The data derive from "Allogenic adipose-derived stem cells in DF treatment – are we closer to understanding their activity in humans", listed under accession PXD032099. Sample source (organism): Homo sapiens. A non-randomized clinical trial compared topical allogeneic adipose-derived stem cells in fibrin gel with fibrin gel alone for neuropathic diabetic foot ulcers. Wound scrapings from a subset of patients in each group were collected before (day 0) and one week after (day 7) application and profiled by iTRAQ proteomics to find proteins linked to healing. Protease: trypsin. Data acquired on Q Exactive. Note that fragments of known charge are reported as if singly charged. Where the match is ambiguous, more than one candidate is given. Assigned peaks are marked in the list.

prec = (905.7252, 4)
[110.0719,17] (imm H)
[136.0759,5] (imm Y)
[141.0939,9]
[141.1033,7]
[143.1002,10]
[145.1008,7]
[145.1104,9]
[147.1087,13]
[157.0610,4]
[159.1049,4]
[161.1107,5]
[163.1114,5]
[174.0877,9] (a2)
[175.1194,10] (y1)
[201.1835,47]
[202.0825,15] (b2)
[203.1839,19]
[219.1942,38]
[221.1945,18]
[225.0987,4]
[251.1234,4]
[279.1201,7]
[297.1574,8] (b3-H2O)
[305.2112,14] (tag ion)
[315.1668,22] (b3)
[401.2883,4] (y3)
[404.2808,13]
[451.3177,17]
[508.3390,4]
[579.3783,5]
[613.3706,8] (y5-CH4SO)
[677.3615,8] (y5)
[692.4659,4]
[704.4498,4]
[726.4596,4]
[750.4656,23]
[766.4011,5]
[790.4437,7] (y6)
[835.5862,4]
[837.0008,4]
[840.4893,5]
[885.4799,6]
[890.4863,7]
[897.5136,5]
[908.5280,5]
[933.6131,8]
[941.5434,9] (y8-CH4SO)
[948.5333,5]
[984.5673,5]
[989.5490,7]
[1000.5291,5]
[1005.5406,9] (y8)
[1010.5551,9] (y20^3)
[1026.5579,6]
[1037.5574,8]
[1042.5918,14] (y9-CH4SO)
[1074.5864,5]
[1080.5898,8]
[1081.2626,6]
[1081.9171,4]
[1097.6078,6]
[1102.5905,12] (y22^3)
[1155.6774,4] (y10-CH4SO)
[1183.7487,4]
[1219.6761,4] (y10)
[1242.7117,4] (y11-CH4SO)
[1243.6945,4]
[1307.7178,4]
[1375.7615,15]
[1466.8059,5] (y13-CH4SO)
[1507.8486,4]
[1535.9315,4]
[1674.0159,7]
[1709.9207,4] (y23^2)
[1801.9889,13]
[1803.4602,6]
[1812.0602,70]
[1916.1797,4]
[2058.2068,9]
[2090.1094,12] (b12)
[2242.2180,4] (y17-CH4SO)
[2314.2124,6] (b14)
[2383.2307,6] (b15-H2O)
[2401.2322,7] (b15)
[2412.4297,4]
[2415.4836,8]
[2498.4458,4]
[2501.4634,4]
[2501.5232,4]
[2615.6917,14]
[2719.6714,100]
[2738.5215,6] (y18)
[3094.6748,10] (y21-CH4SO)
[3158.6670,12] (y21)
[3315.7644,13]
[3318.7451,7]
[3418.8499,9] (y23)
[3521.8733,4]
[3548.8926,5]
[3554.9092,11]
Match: NSLFEYQK[+304.2054]NNK[+304.2054]DSHSLTTNIM[+15.9949]EILR - 99%
Molecular formula: C143[13C]14H255N43[15N]2O50S
Theoretical neutral mass: 3618.8926 Da
Mass error: -5.8 ppm
Intensity explained: 28%
Bonds covered: 13 of 24
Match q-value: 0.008
Protein: Fibrinogen alpha chain (FGA, P02671)
Position in protein: 90-114
Organism: Homo sapiens
Neutral mass: 3618.872 Da